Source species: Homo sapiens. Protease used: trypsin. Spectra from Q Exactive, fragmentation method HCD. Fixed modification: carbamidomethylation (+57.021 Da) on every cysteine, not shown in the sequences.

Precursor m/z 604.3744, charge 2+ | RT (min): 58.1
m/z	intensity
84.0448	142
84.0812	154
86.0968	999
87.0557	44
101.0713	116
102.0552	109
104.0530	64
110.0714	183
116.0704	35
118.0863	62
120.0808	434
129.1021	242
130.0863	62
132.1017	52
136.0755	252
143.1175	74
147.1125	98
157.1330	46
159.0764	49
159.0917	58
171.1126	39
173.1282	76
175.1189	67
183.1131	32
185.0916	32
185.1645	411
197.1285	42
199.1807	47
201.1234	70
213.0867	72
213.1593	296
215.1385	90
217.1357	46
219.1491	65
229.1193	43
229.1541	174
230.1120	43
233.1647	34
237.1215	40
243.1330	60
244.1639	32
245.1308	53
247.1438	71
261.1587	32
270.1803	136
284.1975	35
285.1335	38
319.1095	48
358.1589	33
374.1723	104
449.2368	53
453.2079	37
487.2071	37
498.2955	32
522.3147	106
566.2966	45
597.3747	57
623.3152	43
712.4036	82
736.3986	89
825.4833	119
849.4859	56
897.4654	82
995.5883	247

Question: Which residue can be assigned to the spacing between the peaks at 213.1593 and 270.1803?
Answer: The step is 57.0210; glycine (G) has residue mass 57.0215 and matches it.

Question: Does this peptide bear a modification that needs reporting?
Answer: No, none.

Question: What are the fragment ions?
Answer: immonium K-NH3 84.0812; immonium L/I 86.0968; immonium H 110.0714; y1-H2O 129.1021; y1-NH3 130.0863; internal LG-CO 143.1175; y1 147.1125; internal LG 171.1126; a2 185.1645; internal LD-CO 201.1234; b2 213.1593; internal LD 229.1193; b3 270.1803; internal LGL 284.1975; internal LDSH 453.2079; y9²⁺ 498.2955; b10-H2O²⁺ 522.3147; y5 597.3747; y6 712.4036; y7 825.4833; y9 995.5883

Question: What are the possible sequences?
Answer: VLGLLDSHLIK
Match confidence: 99%

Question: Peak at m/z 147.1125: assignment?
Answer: The signal at m/z 147.1125 corresponds to y1, namely the last residue (K), charge 1+.

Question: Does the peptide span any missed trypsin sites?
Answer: No.

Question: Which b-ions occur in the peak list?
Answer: b2 and b3.